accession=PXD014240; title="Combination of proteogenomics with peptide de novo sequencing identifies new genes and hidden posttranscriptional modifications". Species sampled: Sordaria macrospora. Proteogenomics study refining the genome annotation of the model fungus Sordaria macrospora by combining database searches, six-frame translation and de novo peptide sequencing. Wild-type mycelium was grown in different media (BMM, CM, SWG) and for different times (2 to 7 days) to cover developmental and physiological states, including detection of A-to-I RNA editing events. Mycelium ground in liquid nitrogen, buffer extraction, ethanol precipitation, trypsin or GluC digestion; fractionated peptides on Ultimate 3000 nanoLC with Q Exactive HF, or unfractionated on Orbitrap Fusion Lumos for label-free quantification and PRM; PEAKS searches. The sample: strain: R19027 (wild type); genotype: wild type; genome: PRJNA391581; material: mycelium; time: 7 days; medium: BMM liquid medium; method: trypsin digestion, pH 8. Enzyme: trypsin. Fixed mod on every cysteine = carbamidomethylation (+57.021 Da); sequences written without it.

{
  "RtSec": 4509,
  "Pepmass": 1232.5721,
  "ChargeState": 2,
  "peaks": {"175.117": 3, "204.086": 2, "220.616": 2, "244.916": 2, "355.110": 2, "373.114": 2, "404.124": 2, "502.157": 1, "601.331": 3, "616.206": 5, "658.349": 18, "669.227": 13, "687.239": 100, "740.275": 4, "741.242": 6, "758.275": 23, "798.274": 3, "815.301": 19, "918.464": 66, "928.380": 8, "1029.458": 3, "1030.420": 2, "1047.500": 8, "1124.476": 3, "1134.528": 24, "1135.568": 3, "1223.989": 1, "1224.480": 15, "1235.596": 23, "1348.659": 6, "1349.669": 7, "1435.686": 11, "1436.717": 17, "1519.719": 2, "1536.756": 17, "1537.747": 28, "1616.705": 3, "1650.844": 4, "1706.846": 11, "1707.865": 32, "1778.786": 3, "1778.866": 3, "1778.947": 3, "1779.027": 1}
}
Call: [Gln->pyro-Glu]-QTCENAAGLTSLTSEPYGPEVTR
Confidence in the match: very strong
Other possibilities: none found
PTMs: cyclisation to pyroglutamate on the N-terminus
Molecular formula: C103H162N28O40S
Error: +2.9 ppm
Bond coverage: 16 of 22
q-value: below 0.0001
Source protein: Uncharacterized protein (SMACR_03237, A0A8S8ZZ89)
Taxon: Sordaria macrospora
Observed mass: 2463.130 Da
Explained peaks: 175.117 [y1]; 601.331 [y5]; 658.349 [y6]; 918.464 [y8]; 1047.500 [y9]; 1134.528 [y10]; 1235.596 [y11]; 1348.659 [y12]; 1435.686 [y13]; 1536.756 [y14]; 1706.846 [y16]; 373.114 [b3]; 502.157 [b4]; 616.206 [b5]; 687.239 [b6]; 758.275 [b7]; 815.301 [b8]; 928.380 [b9]; 1519.719 [y14-NH3]; 355.110 [b3-H2O]; 669.227 [b6-H2O]; 740.275 [b7-H2O]; 741.242 [b7-NH3]; 798.274 [b8-NH3]; 404.124 [CEN internal]; 1349.669 [y12 isotope]; 1537.747 [y14 isotope]